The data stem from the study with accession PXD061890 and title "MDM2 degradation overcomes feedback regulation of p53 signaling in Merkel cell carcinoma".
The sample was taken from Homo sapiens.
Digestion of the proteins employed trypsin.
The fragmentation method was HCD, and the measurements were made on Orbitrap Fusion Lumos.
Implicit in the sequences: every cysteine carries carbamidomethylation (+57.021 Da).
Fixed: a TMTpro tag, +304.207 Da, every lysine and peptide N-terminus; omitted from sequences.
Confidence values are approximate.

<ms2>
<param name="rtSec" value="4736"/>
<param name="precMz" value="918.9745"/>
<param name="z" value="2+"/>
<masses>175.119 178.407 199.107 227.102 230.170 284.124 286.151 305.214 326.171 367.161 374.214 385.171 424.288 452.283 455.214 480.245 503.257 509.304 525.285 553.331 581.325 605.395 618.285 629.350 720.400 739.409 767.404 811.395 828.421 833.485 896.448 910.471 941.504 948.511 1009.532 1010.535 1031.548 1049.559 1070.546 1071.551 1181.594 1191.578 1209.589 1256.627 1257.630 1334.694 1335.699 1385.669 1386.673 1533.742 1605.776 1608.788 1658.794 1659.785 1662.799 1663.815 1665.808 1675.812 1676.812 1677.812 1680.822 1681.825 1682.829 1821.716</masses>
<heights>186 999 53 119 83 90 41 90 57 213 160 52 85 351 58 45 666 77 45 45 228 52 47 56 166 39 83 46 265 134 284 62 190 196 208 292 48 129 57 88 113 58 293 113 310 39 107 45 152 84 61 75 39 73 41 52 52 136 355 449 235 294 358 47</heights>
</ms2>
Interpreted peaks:
| m/z | ion |
|---|---|
| 503.257 | y4 |
| 452.283 | b1 |
| 896.448 | b4 |
| 828.421 | y7 |
| 581.325 | b2 |
| 1009.532 | b5 |
| 941.504 | y8 |
| 175.119 | y1 |
| 374.214 | y3 |
| 1256.627 | y10 |
| 305.214 | whole tag |
| 424.288 | a1 |
| 767.404 | b3 |
| 910.471 | prec-NH3++ |
| 455.214 | PLDE internal |
| 326.171 | PLD internal |
| 1070.546 | y9 |
| 618.285 | y5 |
| 811.395 | y7-NH3 |
| 553.331 | a2 |
| 1385.669 | y11 |
| 286.151 | y2-NH3 |
| 739.409 | a3 |
| 1334.694 | b8 |
Best match: FEWELPLDEAQR
How sure: 0.99
Mods: only the fixed ones; Formula: C78[13C]7H126N18[15N]2O25; Theoretical neutral mass: 1835.9379 Da; Precursor error: -1.9 ppm; Share of listed intensity explained: 35%; Cleavages seen: 9 of 11; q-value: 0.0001; Protein: Extended synaptotagmin-1 (ESYT1, Q9BSJ8); Protein positions: 1041-1052; Organism: Homo sapiens; Observed mass: 1835.934 Da; Residues whose order the peaks leave open: P6-L7, A10-Q11